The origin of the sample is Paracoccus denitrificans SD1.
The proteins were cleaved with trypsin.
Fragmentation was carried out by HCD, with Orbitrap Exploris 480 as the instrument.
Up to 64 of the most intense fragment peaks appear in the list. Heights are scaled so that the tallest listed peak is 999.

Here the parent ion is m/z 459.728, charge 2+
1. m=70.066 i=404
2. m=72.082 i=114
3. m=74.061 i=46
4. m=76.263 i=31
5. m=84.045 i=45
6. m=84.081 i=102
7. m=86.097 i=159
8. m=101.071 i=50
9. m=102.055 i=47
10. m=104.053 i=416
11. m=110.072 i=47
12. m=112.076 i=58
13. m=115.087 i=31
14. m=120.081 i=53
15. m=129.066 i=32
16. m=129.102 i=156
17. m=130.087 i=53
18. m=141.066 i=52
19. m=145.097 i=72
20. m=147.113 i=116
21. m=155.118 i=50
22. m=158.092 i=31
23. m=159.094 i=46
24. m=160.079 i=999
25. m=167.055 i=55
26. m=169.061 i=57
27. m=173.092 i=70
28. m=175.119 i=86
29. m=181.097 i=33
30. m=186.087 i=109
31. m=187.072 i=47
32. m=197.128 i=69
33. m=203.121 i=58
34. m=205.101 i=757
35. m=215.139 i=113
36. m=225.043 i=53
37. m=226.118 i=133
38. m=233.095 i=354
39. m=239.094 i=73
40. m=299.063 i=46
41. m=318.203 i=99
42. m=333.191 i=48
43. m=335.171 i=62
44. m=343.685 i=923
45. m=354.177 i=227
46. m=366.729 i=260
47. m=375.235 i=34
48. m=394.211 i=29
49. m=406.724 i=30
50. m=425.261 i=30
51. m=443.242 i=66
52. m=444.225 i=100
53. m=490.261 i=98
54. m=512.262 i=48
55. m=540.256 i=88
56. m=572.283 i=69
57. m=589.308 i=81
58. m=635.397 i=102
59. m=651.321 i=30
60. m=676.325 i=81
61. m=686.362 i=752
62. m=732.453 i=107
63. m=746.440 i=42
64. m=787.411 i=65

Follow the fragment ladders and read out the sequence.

Precursor at m/z 459.728 and 2+, hence neutral mass 917.441 Da.

y series | from C-terminus | start H2O + H+ (19.018):
y1 147.113: +128.095 = K
y2 333.191: +186.078 = W
y4 589.308: +256.117 = a gap consistent with Q + Q
y5 686.362: +97.054 = P
y6 787.411: +101.049 = T
From the end of the y ladder to the whole peptide (MH+): 131.04 = M

Partial sequence: MTP[gap 256.117]WK.

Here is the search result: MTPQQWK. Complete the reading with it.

256.117: QQ, 256.117 by calculation
Peptide mass: 917.443 Da (calculated).

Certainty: near certain, 98%
Ions assigned: y1 = 147.113; y2 = 333.191; y4 = 589.308; y5 = 686.362; y5²⁺ = 343.685; y6 = 787.411; y6²⁺ = 394.211; b2 = 233.095; y1-H2O = 129.102; y1-NH3 = 130.087; y3-H2O = 443.242; y3-NH3 = 444.225; y4-NH3 = 572.283; y5-NH3²⁺ = 335.171; a2 = 205.101; int PQ = 226.118; int PQQ = 354.177; int PQQW = 540.256; imm(P) = 70.066; imm(T) = 74.061; imm(Q-NH3) = 84.045; imm(K-NH3) = 84.081; imm(Q) = 101.071; imm(M) = 104.053; imm(W) = 159.094